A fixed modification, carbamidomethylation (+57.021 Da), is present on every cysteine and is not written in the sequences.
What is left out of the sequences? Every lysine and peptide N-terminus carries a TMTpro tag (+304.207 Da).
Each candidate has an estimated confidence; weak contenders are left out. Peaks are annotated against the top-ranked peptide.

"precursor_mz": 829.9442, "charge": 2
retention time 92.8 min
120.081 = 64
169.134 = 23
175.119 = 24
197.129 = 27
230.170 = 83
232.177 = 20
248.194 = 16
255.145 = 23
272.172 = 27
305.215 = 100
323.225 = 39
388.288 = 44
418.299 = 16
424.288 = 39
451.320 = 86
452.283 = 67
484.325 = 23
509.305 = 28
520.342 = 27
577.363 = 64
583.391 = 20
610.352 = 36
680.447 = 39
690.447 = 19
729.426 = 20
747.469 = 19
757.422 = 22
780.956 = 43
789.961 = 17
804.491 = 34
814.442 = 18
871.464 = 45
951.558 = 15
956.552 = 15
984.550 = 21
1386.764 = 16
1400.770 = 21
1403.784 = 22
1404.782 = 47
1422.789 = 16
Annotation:
m/z 451.320: y1 +K
m/z 452.283: b1 +F
m/z 509.305: b2 +G
m/z 610.352: b3 +T
m/z 757.422: b4 +F
m/z 814.442: b5 +G
m/z 871.464: b6 +G
m/z 984.550: b7 +L
m/z 520.342: y2-H3PO4
m/z 577.363: y3-H3PO4
m/z 690.447: y4-H3PO4
m/z 747.469: y5-H3PO4
m/z 804.491: y6-H3PO4
m/z 951.558: y7-H3PO4
m/z 424.288: a1
m/z 729.426: a4
m/z 956.552: a7
m/z 780.956: prec-H3PO4++
m/z 120.081: Imm-F
m/z 305.215: cleaved tag
First choice: FGTFGGLGS(+79.97)K
Confidence: very strong
Not ruled out: -
Mods: phosphorylation on S9; Formula: C61[13C]14H118N13[15N]4O22P; Monoisotopic mass: 1657.8726 Da; Error: +0.7 ppm; Cleavages seen: 8 of 9; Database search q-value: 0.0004; Residues whose order the peaks leave open: G8-S9

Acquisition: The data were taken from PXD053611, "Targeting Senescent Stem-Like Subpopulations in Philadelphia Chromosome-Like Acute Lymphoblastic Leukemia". Sample species: Mus musculus. Cells were lysed, digested, desalted and labelled with TMT16, then pooled. The pool was separated by high-pH HPLC into 40 fractions concatenated to 20. Phosphopeptides were enriched with TiO2 and analysed on a Q Exactive HF. Experimental condition: run type: fraction series; material: leukemia cells from xenograft; health: CRLF2-rearranged Ph-like B-cell acute lymphoblastic leukemia; treatment: ruxolitinib in vivo; extract: TiO2 phosphopeptide enrichment; mixed channels: ruxolitinib 0, 3, 7, 28, 56 days in two xenograft models; fraction: 12. Protease used: trypsin. Instrument: Q Exactive HF (fragmentation by HCD).